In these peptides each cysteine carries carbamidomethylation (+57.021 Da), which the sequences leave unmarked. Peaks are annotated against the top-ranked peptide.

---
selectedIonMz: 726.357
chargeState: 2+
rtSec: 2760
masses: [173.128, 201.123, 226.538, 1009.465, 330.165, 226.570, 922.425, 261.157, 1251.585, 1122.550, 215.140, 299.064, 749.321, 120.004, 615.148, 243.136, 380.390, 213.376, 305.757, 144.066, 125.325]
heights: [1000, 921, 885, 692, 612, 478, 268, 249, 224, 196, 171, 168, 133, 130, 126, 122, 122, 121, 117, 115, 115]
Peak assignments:
261.157: y2 +NK
922.425: y8
1009.465: y9 +S
1122.550: y10 +I
1251.585: y11 +E
201.123: b2 +SL
330.165: b3 +E
173.128: a2
215.140: LE-CO internal
243.136: LE internal
Match: SLEISSATCEINK - very likely, 90%
Cleavages seen: 5 of 12; Measured neutral mass: 1450.699 Da; Order not fixed by the main ion series: S1-L2, S6-I11, N12-K13

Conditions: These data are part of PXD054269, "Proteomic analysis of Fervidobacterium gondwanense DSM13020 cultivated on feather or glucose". The sample under study is from Fervidobacterium gondwanense DSM 13020. Recorded for this sample: strain: DSM 13020; genome: CP126501. Proteins were cut into peptides with trypsin. The experiment used Orbitrap Exploris 480 as its mass spectrometer.